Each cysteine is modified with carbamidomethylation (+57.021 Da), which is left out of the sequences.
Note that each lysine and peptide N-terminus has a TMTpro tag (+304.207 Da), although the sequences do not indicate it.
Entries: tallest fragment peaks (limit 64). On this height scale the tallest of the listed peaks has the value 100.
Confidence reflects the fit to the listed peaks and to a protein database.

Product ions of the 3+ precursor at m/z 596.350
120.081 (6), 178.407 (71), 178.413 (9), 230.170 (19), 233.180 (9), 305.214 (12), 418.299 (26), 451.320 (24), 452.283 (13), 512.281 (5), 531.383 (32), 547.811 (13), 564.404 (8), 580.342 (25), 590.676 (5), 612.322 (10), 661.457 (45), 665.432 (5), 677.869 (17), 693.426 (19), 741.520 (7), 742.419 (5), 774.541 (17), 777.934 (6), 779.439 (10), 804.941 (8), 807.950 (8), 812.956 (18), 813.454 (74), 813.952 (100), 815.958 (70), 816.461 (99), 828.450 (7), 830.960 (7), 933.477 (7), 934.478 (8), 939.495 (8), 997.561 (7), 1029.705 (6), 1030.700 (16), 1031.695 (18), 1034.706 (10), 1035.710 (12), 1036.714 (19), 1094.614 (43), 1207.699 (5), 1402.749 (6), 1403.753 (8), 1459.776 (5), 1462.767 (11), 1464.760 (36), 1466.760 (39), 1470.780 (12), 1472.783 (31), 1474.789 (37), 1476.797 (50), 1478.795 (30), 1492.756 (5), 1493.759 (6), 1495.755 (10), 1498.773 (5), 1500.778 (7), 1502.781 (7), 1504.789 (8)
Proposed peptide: FQIPPNAELK, carrying a sodium ion in place of a proton (+21.982 Da) at an undetermined site
How sure: low
Measured neutral mass: 1786.028 Da
Peak labels: F immonium = 120.08 | whole tag = 305.21 | y1 = 451.32 | b1 = 452.28 | y7 2+ = 547.81 | y2 = 564.40 | b2 = 580.34 | precursor-NH3 3+ = 590.68 | a3 = 665.43 | b3 = 693.43 | y6 = 997.56 | y7 = 1094.61 | y8 = 1207.70

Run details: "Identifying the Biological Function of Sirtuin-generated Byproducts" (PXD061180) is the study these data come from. The material is from Homo sapiens. Recorded for this sample: strain: HCT116; material: cell lysate; extract: soluble fraction after 48-58 °C heat gradient; multiplexed treatments: water control, O-acetyl-ADP-ribose, ADP-ribose, nicotinamide, NAD, AMP (1 mM each). enzyme=trypsin. Instrument: Orbitrap Fusion Lumos; fragmentation: HCD.